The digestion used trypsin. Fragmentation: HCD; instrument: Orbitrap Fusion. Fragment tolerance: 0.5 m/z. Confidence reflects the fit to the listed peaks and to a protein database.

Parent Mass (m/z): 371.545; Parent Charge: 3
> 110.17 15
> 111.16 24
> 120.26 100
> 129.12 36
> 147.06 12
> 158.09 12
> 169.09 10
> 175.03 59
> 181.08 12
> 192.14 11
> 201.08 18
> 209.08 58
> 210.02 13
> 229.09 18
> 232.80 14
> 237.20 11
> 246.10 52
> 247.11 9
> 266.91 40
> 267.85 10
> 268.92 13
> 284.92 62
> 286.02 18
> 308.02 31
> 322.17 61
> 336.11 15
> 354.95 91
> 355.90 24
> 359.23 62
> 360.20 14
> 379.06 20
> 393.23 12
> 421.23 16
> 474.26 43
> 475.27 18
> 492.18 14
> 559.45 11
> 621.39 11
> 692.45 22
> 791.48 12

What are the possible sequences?
IAHVAFDLAR
Chance of being right: 99%

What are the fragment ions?
  175.03 y1
  246.10 y2
  359.23 y3
  474.26 y4
  621.39 y5
  692.45 y6
  791.48 y7
  322.17 b3
  421.23 b4
  492.18 b5
  158.09 y1-NH3
  229.09 y2-NH3
  393.23 a4
  110.17 H immonium
  120.26 F immonium
  360.20 y3 13C
  475.27 y4 13C

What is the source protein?
3-isopropylmalate dehydrogenase (leuB, A0AAX3WA53), residues 173 to 182.